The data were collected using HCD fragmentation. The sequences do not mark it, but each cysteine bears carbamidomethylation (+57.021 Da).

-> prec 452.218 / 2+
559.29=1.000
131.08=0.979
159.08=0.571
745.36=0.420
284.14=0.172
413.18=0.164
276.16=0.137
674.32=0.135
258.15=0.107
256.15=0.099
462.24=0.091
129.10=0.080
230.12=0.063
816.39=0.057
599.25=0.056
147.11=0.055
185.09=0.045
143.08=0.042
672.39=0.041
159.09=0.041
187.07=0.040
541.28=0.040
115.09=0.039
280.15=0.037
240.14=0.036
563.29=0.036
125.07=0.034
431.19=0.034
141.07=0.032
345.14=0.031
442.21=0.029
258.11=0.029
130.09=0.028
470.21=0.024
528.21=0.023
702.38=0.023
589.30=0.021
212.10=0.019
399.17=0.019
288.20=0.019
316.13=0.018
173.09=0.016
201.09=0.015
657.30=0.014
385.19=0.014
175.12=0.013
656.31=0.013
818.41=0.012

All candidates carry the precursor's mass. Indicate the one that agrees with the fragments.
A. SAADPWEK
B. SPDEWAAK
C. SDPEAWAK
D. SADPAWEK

Answer: A
The b and y ions that match come to 11 for A, 3 for B, 2 for C and 6 for D.

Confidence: 0.99
Annotated peaks: y1 +K (147.11), y2 +E (276.16), y3 +W (462.24), y4 +P (559.29), y4^2 (280.15), y5 +D (674.32), y6 +A (745.36), y7 +A (816.39), b2 +SA (159.08), b3 +A (230.12), b4 +D (345.14), y1-H2O (129.10), y1-NH3 (130.09), y2-H2O (258.15), y4-H2O (541.28), y5-H2O (656.31), b2-H2O (141.07), b3-H2O (212.10), a2 (131.08), AA-CO internal (115.09), AA internal (143.08), AD internal (187.07), PW-CO internal (256.15), AAD internal (258.11), PW internal (284.14), WE internal (316.13), DPW internal (399.17), PWE internal (413.18), ADPW internal (470.21), DPWE internal (528.21), imm W (159.09)